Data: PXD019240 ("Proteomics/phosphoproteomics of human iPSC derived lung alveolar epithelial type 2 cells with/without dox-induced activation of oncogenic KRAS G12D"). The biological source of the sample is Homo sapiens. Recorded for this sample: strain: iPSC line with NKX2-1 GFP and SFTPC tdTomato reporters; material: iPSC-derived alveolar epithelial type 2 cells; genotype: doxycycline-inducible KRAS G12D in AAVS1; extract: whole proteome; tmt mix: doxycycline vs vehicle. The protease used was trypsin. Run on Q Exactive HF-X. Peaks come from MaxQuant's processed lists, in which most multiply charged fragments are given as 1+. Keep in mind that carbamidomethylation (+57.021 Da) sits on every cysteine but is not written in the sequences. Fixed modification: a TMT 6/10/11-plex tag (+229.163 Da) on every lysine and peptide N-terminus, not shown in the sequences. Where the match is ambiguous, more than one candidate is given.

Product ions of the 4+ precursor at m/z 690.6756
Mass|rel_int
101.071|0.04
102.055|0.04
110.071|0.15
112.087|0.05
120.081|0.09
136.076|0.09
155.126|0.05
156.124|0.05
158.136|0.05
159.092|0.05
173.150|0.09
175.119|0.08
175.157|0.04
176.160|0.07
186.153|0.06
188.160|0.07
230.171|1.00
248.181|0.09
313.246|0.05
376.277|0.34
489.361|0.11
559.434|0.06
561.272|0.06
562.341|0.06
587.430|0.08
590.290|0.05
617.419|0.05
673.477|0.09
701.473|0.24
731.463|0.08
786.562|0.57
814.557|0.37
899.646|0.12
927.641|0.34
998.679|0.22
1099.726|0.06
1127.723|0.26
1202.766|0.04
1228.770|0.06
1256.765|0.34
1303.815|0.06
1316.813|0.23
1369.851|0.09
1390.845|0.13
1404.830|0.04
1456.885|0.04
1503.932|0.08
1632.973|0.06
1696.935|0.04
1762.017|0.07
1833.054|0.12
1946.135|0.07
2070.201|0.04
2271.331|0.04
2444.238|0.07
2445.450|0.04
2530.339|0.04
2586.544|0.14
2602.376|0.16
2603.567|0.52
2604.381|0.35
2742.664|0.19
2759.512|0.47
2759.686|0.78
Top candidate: KNILAEELSTNKNQLK
Estimated confidence: 0.99
Elemental formula: C111[13C]16H219N27[15N]4O35
Theoretical neutral mass: 2758.6728 Da
Precursor mass error: +0.2 ppm
Share of listed intensity explained: 63%
From protein: Progesterone-induced-blocking factor 1 (PIBF1, Q8WXW3)
Location: 205-220
Species: Homo sapiens
Observed mass: 2758.673 Da
Residues whose order the peaks leave open: N11-K12
Labelled peaks: 230.171 = cleaved tag, 2759.686 = precursor, 786.562 = a3, 814.557 = b3, 1256.765 = b7, 927.641 = b4, 376.277 = y1, 1127.723 = b6, 701.473 = b2, 998.679 = b5, 1390.845 = y8, 1833.054 = y12, 899.646 = a4, 489.361 = y2, 1369.851 = b8, 673.477 = a2, 587.430 = b1, 731.463 = y4, 1503.932 = y9, 1762.017 = y11, 1946.135 = y13, 559.434 = a1, 1228.770 = a7, 1632.973 = y10, 1303.815 = y7, 1099.726 = a6, 617.419 = y3, 101.071 = imm(Q), 2271.331 = b14, 1202.766 = y6, 102.055 = imm(E), 1456.885 = b9